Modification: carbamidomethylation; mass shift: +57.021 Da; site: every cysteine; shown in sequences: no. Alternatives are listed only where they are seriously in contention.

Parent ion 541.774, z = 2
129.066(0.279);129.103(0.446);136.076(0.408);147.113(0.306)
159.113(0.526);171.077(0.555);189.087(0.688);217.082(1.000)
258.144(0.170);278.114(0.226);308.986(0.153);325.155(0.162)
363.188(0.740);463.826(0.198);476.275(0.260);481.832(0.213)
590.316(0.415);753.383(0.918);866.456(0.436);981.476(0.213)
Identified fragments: {"147.113": "y1", "363.188": "y3", "476.275": "y4", "590.316": "y5", "753.383": "y6", "866.456": "y7", "217.082": "b2", "129.103": "y1-H2O", "258.144": "y2-H2O", "189.087": "a2", "278.114": "YN internal", "136.076": "Y immonium"}
Top candidate: TDLYNISEK, 99%
Modified residues: none | Theoretical neutral mass: 1081.5292 Da | Bond coverage: 6 of 8 | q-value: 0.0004

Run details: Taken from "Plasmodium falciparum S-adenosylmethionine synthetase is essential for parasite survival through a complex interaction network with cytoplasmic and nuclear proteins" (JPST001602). The study characterises S-adenosylmethionine synthetase (PfSAMS) of Plasmodium falciparum with a conditional knockdown and proximity-dependent biotin identification (BioID). Parasite lines expressing PfSAMS fused to GFP-BirA were biotin-labelled, and biotinylated proteins from schizonts or gametocytes were enriched on streptavidin and compared with controls to define the PfSAMS interaction network. Conditions of this sample: organism: Plasmodium falciparum; strain: NF54; extract: streptavidin pull-down of biotinylated proteins; method: nanoLC-MS/MS Orbitrap Exploris 480 DDA positive mode. Digestion enzyme: trypsin. Fragmented using HCD.